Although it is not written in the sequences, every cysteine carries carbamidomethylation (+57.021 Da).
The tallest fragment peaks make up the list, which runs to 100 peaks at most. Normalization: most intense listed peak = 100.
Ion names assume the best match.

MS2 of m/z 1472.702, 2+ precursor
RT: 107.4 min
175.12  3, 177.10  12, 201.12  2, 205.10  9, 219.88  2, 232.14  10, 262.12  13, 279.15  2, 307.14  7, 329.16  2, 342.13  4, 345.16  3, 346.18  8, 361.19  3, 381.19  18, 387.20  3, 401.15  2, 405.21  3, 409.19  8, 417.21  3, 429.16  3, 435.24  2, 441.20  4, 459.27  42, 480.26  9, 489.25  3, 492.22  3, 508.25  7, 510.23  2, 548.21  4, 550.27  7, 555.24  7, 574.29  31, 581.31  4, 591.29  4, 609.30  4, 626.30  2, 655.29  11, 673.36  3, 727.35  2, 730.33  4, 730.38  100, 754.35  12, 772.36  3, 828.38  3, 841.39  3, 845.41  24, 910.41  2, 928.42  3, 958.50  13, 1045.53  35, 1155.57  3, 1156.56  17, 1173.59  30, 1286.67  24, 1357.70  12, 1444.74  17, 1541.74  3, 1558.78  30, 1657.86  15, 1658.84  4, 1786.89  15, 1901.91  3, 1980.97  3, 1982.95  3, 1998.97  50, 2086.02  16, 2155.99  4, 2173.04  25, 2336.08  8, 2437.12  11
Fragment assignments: {"175.12": "y1 +R", "232.14": "y2 +G", "346.18": "y3 +N", "459.27": "y4 +L", "574.29": "y5 +D", "673.36": "y6 +V", "730.38": "y7 +G", "845.41": "y8 +D", "958.50": "y9 +L", "1045.53": "y10 +S", "1173.59": "y11 +Q", "1286.67": "y12 +I", "1357.70": "y13 +A", "1444.74": "y14 +S", "1558.78": "y15 +N", "1657.86": "y16 +V", "1786.89": "y17 +E", "1901.91": "y18 +D", "1998.97": "y19 +P", "2086.02": "y20 +S", "2173.04": "y21 +S", "2336.08": "y22 +Y", "205.10": "b2 +GF", "262.12": "b3 +G", "409.19": "b4 +F", "508.25": "b5 +V", "609.30": "b6 +T", "772.36": "b7 +Y", "329.16": "y3-NH3", "828.38": "y8-NH3", "1155.57": "y11-H2O", "1156.56": "y11-NH3", "1541.74": "y15-NH3", "1980.97": "y19-H2O", "2155.99": "y21-NH3", "591.29": "b6-H2O", "754.35": "b7-H2O", "841.39": "b8-H2O", "928.42": "b9-H2O", "177.10": "a2", "381.19": "a4", "480.26": "a5", "581.31": "a6", "201.12": "int. VT", "342.13": "int. PDE", "405.21": "int. GFVT", "429.16": "int. SPDE", "441.20": "int. PDEV", "555.24": "int. PDEVN"}
ID: GFGFVTYSSPDEVNSAIQSLDGVDLNGR
Assignment confidence: almost certain, 99%
Close rivals: none close
PTMs: none
Protein's organism: Cajanus cajan
Neutral mass: 2943.389 Da
Order taken from the database: G1-F2

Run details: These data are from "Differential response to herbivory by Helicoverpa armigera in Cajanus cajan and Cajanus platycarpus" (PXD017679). Source organism: Cajanus cajan. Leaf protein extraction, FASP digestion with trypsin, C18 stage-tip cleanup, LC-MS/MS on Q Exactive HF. Conditions of this sample: material: leaf. The proteins had been digested by trypsin. Data were collected on Q Exactive HF.